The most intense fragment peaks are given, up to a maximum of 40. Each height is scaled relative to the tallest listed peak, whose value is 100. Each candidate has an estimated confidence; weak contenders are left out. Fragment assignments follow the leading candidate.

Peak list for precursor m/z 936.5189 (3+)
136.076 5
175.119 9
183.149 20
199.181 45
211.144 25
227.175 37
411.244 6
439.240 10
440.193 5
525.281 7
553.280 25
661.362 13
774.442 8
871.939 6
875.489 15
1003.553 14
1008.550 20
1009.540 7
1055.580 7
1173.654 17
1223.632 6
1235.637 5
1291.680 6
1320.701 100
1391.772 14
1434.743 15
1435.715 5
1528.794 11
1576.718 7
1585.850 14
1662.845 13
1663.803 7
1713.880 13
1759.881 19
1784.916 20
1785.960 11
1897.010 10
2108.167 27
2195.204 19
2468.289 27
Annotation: 175.119 (y1), 183.149 (int PI-CO), 199.181 (a2), 211.144 (int PI), 227.175 (b2), 661.362 (y7), 774.442 (y8), 875.489 (y9), 1003.553 (y10), 1008.550 (b20-H2O 2+), 1173.654 (y12), 1391.772 (y14), 1528.794 (y15), 1585.850 (y16), 1713.880 (y17), 1784.916 (y18), 2108.167 (y21), 2195.204 (y22), 2468.289 (y25)
Peptide candidates:
#1 LLLGTDSPIIAQGHAFGIQTLSGTGALR - 99%
Monoisotopic mass: 2806.5341 Da
Precursor mass error: +0.3 ppm
Explained intensity: 56%
Cleavages seen: 15 of 27
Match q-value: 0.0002
Protein match: Aspartate aminotransferase (LOC727622, A0A7M7MV57)
Position in protein: 85-112
Organism: Apis mellifera
Precursor neutral mass: 2806.535 Da
Stretches of unproven order: G4-D6, P8-I10, A15-F16, G17-I18, S22-L27

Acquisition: Sample organism: Apis mellifera. Proteolysis was carried out with trypsin. For these measurements the instrument was Q Exactive.